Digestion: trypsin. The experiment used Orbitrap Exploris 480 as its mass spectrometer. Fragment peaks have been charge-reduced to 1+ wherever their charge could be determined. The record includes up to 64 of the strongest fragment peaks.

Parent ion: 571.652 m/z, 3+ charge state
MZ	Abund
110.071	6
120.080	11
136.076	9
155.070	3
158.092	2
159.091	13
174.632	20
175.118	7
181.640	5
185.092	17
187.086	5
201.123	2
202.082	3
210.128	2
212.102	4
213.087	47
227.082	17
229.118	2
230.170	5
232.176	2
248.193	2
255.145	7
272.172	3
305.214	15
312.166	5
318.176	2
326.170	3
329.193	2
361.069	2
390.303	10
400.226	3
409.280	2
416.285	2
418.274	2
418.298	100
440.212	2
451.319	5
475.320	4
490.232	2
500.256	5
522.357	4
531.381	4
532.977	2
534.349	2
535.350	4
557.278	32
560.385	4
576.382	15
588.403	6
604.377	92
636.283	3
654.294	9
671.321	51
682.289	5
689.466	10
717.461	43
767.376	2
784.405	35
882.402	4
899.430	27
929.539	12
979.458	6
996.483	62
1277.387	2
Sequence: [TMTpro]-LWLPDINGGNGPR (prob. 0.99)
Elemental formula: C71[13C]7H122N20[15N]2O21
Monoisotopic mass: 1711.9330 Da
Backbone bonds with an ion: 11 of 12
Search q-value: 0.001
Neutral mass: 1711.934 Da
Order not fixed by the main ion series: G9-N10
Matched peaks:
175.118,y1+
272.172,y2+
329.193,y3+
500.256,y5+
557.278,y6+
671.321,y7+
784.405,y8+
899.430,y9+
996.483,y10+
418.298,b1+
604.377,b2+
717.461,b3+
929.539,b5+
158.092,y1-NH3+
255.145,y2-NH3+
312.166,y3-NH3+
654.294,y7-NH3+
767.376,y8-NH3+
882.402,y9-NH3+
979.458,y10-NH3+
490.232,y10-NH3++
390.303,a1+
576.382,a2+
689.466,a3+
185.092,int(PD-CO)
201.123,int(DI-CO)
213.087,int(PD)
229.118,int(DI)
326.170,int(LPD)
440.212,int(PDIN)
159.091,imm W
305.214,cleaved tag